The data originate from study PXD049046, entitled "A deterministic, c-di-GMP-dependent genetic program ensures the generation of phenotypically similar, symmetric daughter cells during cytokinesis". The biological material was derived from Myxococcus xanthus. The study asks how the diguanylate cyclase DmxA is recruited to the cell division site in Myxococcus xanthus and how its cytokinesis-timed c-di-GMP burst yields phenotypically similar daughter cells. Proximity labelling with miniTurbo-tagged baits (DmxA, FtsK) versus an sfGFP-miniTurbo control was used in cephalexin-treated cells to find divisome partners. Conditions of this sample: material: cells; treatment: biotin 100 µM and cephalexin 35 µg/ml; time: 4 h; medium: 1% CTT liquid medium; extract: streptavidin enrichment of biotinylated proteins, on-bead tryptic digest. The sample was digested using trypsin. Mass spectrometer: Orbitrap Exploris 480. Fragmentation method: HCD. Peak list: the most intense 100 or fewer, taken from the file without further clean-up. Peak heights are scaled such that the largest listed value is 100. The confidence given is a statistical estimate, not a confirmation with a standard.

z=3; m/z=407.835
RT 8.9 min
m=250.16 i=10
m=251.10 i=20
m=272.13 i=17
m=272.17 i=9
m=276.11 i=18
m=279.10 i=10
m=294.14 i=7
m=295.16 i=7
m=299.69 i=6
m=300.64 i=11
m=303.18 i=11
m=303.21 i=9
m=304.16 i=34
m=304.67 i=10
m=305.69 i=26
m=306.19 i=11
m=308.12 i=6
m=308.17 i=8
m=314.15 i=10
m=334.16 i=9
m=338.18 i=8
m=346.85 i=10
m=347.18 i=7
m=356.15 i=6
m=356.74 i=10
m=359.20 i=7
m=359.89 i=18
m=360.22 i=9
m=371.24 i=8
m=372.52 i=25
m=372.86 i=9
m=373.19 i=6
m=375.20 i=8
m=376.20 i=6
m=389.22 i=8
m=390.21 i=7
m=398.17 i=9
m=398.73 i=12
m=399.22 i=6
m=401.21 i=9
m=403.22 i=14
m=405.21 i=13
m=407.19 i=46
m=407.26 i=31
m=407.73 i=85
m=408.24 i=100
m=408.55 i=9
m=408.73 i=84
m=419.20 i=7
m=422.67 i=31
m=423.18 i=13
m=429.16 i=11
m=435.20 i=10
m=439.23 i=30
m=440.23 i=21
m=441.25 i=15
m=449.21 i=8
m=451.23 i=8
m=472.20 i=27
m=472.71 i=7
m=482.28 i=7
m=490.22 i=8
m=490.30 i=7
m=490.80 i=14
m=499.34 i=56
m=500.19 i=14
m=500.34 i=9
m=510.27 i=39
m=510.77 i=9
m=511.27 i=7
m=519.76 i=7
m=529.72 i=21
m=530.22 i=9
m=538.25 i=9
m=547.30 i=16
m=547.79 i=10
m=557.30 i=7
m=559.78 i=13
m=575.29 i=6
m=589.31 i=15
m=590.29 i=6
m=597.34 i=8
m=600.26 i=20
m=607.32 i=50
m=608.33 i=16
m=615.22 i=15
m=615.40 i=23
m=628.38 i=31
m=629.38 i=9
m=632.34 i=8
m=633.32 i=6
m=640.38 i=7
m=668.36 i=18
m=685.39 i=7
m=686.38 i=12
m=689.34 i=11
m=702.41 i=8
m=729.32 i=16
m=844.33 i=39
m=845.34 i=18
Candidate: YDVDEC(cam)HQR
Assignment confidence: confident, 99%
Modified residues: carbamidomethylation on C6 | Formula: C49H72N16O19S | Theoretical neutral mass: 1220.4880 Da | Share of listed intensity explained: 15% | Bond coverage: 6 of 8 | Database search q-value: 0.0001 | Source protein: DNA-directed RNA polymerase subunit beta (rpoB, Q1D7U3) | Position in protein: 84-92 | Protein's organism: Myxococcus xanthus | Stretches of unproven order: C6-H7, Q8-R9
Peak labels:
a2	251.10
b2	279.10
y4^2+	300.64
y2	303.18
y5-18^2+	356.15
y6^2+	422.67
y7^2+	472.20
y7^2+ 13C	472.71
y8^2+	529.72
y8^2+ 13C	530.22
y4	600.26
y5	729.32
y6	844.33
y6 13C	845.34
Apparently also in the isolation window: GHSM(ox)ADPATYR (3+, m/z 407.85): y2 338.18, b4 429.16, y3 439.23, b5 500.19, y4 510.27, y5 607.32, b6 615.22